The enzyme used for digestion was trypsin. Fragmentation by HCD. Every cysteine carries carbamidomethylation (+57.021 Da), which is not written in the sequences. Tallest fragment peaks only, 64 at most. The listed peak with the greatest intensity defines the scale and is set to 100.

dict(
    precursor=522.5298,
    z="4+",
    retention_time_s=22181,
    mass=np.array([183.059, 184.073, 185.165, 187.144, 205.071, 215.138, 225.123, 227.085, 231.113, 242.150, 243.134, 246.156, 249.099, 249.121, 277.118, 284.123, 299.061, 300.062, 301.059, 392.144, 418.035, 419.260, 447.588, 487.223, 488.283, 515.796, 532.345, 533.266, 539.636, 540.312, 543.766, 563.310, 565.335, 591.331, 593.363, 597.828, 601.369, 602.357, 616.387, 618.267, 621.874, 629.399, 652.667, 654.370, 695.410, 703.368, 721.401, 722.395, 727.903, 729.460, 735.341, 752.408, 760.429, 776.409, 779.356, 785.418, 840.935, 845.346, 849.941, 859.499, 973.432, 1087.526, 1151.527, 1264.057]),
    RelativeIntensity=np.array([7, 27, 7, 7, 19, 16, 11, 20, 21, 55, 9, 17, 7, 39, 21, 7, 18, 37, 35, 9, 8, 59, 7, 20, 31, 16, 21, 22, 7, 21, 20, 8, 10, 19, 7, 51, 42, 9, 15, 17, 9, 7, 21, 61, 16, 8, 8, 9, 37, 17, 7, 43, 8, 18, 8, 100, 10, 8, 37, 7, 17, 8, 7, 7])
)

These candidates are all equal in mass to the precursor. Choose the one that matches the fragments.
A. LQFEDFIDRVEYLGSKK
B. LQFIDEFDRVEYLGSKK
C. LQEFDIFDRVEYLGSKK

A, sequence LQFEDFIDRVEYLGSKK.

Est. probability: 99%
Matched peaks: [(225.123, "b2-NH3"), (242.150, "b2"), (392.144, "internal-FED"), (419.260, "y4"), (532.345, "y5"), (540.312, "y9++"), (597.828, "y10++"), (654.370, "y11++"), (695.410, "y6"), (727.903, "y12++"), (776.409, "y13-H2O++"), (785.418, "y13++"), (840.935, "y14-H2O++"), (849.941, "y14++")]